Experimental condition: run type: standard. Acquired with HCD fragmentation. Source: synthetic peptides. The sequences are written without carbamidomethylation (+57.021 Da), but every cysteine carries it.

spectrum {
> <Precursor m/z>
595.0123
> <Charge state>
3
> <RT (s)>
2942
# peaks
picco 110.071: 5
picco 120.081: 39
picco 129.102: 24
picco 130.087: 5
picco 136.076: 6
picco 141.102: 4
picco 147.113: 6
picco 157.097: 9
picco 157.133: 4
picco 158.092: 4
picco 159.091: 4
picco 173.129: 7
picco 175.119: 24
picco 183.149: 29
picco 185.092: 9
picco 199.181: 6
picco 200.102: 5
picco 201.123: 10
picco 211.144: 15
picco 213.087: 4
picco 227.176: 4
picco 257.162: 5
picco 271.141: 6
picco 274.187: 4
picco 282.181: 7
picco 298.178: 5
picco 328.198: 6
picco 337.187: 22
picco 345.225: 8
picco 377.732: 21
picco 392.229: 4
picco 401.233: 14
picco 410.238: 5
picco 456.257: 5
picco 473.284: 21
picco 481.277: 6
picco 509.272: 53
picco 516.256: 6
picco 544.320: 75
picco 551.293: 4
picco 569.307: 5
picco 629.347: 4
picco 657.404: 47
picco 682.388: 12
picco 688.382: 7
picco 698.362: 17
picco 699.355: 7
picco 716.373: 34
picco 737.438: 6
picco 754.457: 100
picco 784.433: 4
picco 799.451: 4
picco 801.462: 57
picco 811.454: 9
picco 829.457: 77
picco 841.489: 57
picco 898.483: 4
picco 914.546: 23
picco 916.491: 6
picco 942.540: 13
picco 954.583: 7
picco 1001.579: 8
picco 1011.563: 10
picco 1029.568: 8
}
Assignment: FPRDLSLISPLAQAVR, very high, 99%
Elemental formula: C81H135N23O22
Precursor error: -0.1 ppm
Explained intensity: 83%
Cleavages seen: 13 of 15
Neutral mass: 1782.015 Da
Stretches of unproven order: F1-R3
Assigned peaks:
120.081	imm. F
157.097	internal-SP-CO
158.092	y1-NH3+
173.129	internal-LS-CO
175.119	y1+
183.149	internal-PL-CO
185.092	internal-SP
199.181	internal-LI-CO
200.102	internal-AQ
201.123	internal-LS
211.144	internal-PL
227.176	internal-LI
257.162	y2-NH3+
271.141	internal-AQA
274.187	y2+
282.181	internal-PLA
298.178	internal-ISP
328.198	y3-NH3+
345.225	y3+
377.732	y7++
401.233	b3+
410.238	internal-PLAQ
456.257	y4-NH3+
473.284	y4+
481.277	internal-PLAQA
516.256	b4+
544.320	y5+
569.307	internal-PRDLS
629.347	b5+
657.404	y6+
682.388	internal-PRDLSL
688.382	a6+
698.362	b6-H2O+
716.373	b6+
737.438	y7-NH3+
754.457	y7+
801.462	a7+
811.454	b7-H2O+
829.457	b7+
841.489	y8+
914.546	a8+
942.540	b8+
1001.579	a9+
1011.563	b9-H2O+
1029.568	b9+